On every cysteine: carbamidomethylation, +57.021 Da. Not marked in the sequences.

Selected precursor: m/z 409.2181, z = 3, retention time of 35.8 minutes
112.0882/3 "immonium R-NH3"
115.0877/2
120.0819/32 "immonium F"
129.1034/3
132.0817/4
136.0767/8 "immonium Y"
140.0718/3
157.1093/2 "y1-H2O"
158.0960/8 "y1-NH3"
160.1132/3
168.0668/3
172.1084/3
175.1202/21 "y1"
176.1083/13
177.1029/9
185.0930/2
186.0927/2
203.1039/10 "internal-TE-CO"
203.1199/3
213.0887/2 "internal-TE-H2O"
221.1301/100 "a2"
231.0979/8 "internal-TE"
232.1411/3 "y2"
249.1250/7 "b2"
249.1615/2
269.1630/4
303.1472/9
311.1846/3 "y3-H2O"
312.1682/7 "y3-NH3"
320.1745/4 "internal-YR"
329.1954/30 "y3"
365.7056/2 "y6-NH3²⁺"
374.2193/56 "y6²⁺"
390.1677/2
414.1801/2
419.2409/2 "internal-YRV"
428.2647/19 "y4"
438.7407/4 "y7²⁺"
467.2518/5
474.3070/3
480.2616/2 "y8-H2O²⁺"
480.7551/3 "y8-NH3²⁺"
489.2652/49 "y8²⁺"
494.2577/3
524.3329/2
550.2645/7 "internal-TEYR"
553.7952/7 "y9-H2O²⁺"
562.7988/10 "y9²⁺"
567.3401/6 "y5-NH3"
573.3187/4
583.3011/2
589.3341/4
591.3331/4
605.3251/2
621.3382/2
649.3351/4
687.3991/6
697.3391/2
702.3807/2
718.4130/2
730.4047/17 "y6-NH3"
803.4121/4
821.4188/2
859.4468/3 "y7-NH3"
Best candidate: TFTEYRVPGR (prob. 0.99)
Calculated mass: 1224.6251 Da
Mass error: +6.0 ppm
Bonds covered: 8 of 9
Source protein: Zinc finger protein 324B (ZNF324B, Q6AW86)
Position in protein: 178-187
Organism: Homo sapiens
Neutral mass: 1224.632 Da
Order taken from the database: Y5-R6

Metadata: The sample comes from Homo sapiens. Enzyme used for proteolysis: trypsin. Precursor fragmentation: HCD.